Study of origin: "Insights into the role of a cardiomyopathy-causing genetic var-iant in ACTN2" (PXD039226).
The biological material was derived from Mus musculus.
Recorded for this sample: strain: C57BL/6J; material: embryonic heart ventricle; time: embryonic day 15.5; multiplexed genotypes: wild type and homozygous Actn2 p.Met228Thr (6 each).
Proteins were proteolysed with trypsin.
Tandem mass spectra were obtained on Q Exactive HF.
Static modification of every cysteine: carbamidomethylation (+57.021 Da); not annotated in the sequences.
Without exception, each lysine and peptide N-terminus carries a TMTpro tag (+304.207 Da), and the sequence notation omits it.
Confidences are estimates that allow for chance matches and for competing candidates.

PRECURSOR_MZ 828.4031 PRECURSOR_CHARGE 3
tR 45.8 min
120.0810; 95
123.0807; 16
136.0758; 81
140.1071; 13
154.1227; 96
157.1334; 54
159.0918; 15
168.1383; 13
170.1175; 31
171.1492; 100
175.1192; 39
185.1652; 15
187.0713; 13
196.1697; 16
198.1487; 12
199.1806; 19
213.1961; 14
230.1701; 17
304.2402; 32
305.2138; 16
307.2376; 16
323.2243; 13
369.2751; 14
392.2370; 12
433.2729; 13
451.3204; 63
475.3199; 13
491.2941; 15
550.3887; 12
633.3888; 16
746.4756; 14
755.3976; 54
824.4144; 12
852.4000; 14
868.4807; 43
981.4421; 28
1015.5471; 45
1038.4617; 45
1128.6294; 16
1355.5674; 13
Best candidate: WSGCGEGMADIFIGHLCIR
Chance of being right: 99%
Next best: n/a
Modifications: only the fixed ones; Formula: C102[13C]7H168N28[15N]2O30S3; Share of listed intensity explained: 37%; Bond coverage: 9 of 18; Protein match: Alpha-fetoprotein (Afp, P02772); Protein positions: 465-483; Organism: Mus musculus; Measured neutral mass: 2482.187 Da
Peak identities: 175.1192 [y_1 +R], 755.3976 [y_6], 868.4807 [y_7 +I], 1015.5471 [y_8 +F], 1128.6294 [y_9 +I], 491.2941 [b_1 +W], 852.4000 [b_5], 981.4421 [b_6 +E], 1038.4617 [b_7 +G], 1355.5674 [b_10 +MAD], 120.0810 [imm. F], 159.0918 [imm. W], 305.2138 [intact tag]